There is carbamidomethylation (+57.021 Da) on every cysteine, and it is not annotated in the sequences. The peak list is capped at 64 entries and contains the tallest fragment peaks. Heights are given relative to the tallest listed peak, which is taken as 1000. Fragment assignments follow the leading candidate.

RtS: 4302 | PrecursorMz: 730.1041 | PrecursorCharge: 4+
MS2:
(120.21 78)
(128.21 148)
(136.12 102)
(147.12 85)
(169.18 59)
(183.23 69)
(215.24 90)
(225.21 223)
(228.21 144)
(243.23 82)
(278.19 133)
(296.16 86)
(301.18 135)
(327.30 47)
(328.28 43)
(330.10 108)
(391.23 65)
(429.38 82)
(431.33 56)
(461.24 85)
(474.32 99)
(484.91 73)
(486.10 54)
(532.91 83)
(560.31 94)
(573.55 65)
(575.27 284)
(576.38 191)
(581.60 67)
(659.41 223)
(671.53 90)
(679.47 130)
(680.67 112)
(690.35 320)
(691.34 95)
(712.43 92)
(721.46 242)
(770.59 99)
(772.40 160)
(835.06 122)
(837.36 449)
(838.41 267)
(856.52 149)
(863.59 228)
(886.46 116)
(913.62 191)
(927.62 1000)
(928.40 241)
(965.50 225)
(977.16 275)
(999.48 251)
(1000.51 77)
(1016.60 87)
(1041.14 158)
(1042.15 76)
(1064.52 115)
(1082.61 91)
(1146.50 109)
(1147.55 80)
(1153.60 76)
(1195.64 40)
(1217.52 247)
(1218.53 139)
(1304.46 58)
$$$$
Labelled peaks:
927.62	b16^2+
837.36	y8
690.35	y7
575.27	y6
977.16	b17^2+
838.41	y8 iso1
863.59	b15^2+
965.50	y9
659.41	b5
772.40	b6
1041.14	b18^2+
228.21	y2-H2O
301.18	b2
835.06	b14^2+
886.46	b7
1064.52	y10
330.10	b5^2+
136.12	imm(Y)
770.59	b13^2+
691.34	y7 iso1
560.31	b4
1016.60	y19^2+
461.24	b3
147.12	y1
532.91	y10^2+
120.21	imm(F)
1153.60	b10
431.33	y4
Possible peptides: {"HYCVVLNPAVRDDEGQVQFDGSGQVK": "99%"}
Chemical formula: C125H193N37O42S
Mass error: +1.7 ppm
Intensity explained: 56%
Bonds covered: 17 of 25
Protein: Major vault protein (mvp, Q6P3L0)
Location: 61-86
Species: Danio rerio
Measured neutral mass: 2916.387 Da
Stretches of unproven order: H1-Y2, P8-V10, R11-D13, G21-S22, G23-V25

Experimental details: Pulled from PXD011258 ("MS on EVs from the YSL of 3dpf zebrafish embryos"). The origin of the sample is Danio rerio. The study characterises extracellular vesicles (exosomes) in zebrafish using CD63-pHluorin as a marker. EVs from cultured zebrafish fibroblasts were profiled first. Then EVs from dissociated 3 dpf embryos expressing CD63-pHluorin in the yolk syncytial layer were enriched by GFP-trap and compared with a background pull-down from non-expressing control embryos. The enzyme used for digestion was trypsin. Fragment spectra were generated by HCD and measured on LTQ Orbitrap. Low-resolution MS/MS; allow 0.5 m/z on fragment masses.